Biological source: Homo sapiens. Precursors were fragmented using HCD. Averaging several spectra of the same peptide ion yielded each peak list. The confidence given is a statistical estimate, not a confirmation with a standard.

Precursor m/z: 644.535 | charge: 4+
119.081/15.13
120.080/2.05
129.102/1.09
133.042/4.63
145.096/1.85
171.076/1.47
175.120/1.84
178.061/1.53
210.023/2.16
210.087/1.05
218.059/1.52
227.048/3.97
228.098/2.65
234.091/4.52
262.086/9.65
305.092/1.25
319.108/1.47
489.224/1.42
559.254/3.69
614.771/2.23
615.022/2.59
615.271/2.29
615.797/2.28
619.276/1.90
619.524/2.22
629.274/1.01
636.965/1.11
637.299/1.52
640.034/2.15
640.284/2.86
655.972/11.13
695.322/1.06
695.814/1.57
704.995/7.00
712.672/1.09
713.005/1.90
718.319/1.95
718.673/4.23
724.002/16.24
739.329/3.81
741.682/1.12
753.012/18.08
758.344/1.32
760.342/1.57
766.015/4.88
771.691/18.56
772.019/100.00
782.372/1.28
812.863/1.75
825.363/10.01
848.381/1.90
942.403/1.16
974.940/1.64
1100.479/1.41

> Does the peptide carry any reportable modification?
Yes, namely carbamidomethylation on C2, carbamidomethylation on C13, carbamidomethylation on C17 and carbamidomethylation on C24.

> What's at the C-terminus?
Cysteine, i.e. C.

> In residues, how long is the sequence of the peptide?
Number of residues: 24.

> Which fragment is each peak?
y4+ (489.224), y10++ (559.254), y11++ +I (615.797), y12++ +C(cam) (695.814), y13++ +S (739.329), y14++ +F (812.863), y15++ +A (848.381), y17+++ +GR (636.965), y18+++ +G (655.972), y19+++ +F (704.995), y20+++ +G (724.002), y21+++ +S (753.012), y22+++ +G (772.019), y23+++ +C(cam) (825.363), y23++++ (619.276), b2+ +TC(cam) (262.086), b3+ +G (319.108), y7-NH3+ (782.372), y8-NH3+ (942.403), y10-NH3+ (1100.479), y18-NH3++ (974.940), a2+ (234.091), parent-H2O++++ (640.034), parent-NH3++++ (640.284), int C(cam)G (218.059), int C(cam)GS (305.092), imm F (120.080), imm C(cam) (133.042), y23++++ isotope (619.524), y17+++ isotope (637.299)

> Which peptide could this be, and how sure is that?
  TC(cam)GSGFGGRAFSC(cam)ISAC(cam)GPRPGRC(cam) | near certain, 99%